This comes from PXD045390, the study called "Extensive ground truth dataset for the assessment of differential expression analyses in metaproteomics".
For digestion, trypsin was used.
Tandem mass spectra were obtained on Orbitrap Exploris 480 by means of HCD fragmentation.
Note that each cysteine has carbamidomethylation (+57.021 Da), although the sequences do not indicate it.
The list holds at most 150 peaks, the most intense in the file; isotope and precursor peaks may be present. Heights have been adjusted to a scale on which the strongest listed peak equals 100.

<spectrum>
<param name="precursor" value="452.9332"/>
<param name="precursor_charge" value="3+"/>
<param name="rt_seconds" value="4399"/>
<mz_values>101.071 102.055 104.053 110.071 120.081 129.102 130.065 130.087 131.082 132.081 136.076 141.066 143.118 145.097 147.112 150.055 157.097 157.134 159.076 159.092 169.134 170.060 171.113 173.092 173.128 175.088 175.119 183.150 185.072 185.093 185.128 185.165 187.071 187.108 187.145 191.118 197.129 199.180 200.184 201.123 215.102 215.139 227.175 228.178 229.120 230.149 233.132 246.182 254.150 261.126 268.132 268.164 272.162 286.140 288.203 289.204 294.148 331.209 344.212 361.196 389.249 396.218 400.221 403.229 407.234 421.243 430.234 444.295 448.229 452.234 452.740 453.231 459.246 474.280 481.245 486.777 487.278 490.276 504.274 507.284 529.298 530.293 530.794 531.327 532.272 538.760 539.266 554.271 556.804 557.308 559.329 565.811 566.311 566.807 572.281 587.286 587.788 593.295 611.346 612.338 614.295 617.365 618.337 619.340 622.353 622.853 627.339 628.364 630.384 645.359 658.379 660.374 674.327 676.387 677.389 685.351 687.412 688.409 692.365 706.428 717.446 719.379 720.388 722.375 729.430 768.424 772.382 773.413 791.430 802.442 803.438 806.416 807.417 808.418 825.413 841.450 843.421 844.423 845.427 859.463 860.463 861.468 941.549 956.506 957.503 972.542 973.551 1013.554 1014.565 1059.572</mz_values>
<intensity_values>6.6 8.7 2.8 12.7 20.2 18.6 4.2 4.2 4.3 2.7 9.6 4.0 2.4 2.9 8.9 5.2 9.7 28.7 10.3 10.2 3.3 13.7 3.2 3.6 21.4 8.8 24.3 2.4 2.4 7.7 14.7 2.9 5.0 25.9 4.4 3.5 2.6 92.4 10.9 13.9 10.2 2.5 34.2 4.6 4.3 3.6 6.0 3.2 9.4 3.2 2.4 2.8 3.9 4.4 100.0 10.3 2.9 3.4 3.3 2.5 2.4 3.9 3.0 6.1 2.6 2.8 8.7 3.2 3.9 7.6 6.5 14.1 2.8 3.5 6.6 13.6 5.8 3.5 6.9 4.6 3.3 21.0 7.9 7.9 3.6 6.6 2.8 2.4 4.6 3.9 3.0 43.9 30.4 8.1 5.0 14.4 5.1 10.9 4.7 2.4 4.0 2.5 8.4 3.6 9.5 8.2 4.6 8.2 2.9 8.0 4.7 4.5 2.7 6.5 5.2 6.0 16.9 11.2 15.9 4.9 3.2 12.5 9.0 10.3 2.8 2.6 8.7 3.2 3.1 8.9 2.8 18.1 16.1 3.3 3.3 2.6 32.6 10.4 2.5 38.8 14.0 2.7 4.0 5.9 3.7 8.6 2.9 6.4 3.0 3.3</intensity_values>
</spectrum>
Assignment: LLASLGDGVKDIR, 0.99
Molecular formula: C59H105N17O19; Precursor error: +0.4 ppm; Explained intensity: 54%; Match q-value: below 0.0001; Measured neutral mass: 1355.778 Da
Fragment annotation: y1 = 175.12 | y2 = 288.20 | y3 = 403.23 | y4 = 531.33 | y6 = 687.41 | y6 2+ = 344.21 | y7 = 802.44 | y8 = 859.46 | y8 2+ = 430.23 | y9 = 972.54 | y9 2+ = 486.78 | y10 = 1059.57 | y10 2+ = 530.29 | y11 2+ = 565.81 | y12 2+ = 622.35 | b2 = 227.18 | y8-H2O = 841.45 | y11-H2O 2+ = 556.80 | a2 = 199.18 | int. GV-CO = 129.10 | int. AS-CO = 131.08 | int. AS-H2O = 141.07 | int. LG-CO = 143.12 | int. GV = 157.10 | int. LA-CO = 157.13 | int. AS = 159.08 | int. LG = 171.11 | int. SL-CO = 173.13 | int. LA = 185.13 | int. SL = 201.12 | int. DI = 229.12 | int. LAS-H2O = 254.15 | int. LAS = 272.16 | int. LGD = 286.14 | int. DGVK = 400.22 | a2 iso1 = 200.18 | b2 iso1 = 228.18 | y2 iso1 = 289.20 | y9 2+ iso1 = 487.28 | y10 2+ iso1 = 530.79 | y11-H2O 2+ iso1 = 557.31 | y11 2+ iso1 = 566.31 | y11 2+ iso2 = 566.81 | y12 2+ iso1 = 622.85 | y6 iso1 = 688.41 | y8 iso1 = 860.46 | y8 iso2 = 861.47 | y9 iso1 = 973.55
Likely co-fragmented peptide: ITKPGLELDLTR, 3+, precursor 452.60. Ions: b2 = 215.14 | y3 = 389.25 | y4 = 504.27 | y5 = 617.37 | y9 = 1013.55